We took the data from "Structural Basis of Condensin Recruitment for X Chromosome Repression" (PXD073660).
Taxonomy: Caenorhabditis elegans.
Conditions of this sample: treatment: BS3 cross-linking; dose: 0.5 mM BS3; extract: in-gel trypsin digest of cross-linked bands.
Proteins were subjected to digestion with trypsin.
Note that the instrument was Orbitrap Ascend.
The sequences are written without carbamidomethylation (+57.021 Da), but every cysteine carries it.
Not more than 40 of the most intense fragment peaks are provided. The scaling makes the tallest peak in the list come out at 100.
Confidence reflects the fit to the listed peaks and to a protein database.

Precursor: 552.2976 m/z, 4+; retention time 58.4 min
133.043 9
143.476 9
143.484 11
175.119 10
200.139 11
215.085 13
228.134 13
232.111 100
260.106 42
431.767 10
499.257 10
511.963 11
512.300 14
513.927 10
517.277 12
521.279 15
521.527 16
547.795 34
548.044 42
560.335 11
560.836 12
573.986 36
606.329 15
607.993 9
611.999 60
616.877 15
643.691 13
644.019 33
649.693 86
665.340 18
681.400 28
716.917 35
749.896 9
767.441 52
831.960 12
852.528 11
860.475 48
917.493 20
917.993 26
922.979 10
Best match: CVLNGETAEIKEGIRFLTR, 0.99
Modified residues: only the fixed ones; Precursor error: +1.7 ppm; Intensity explained: 78%; Protein match: Condensin complex subunit 1 (dpy-28, Q9U2M1); Protein positions: 707-725; Stretches of unproven order: C1-V2, K11-E12, G13-T18
Annotated peaks: 133.043: a1; 175.119: y1; 200.139: int. LN-28; 228.134: int. LN; 232.111: a2; 260.106: b2; 431.767: y7^2+; 511.963: y13^3+; 512.300: y13^3+ 13C; 547.795: prec-18^4+; 548.044: prec-17^4+; 560.335: y9^2+; 560.836: y9^2+ 13C; 573.986: y15^3+; 611.999: y16^3+; 616.877: y10^2+; 649.693: y17^3+; 681.400: y11^2+; 716.917: y12^2+; 767.441: y13^2+; 831.960: y14^2+; 860.475: y15^2+; 917.493: y16^2+; 917.993: y16^2+ 13C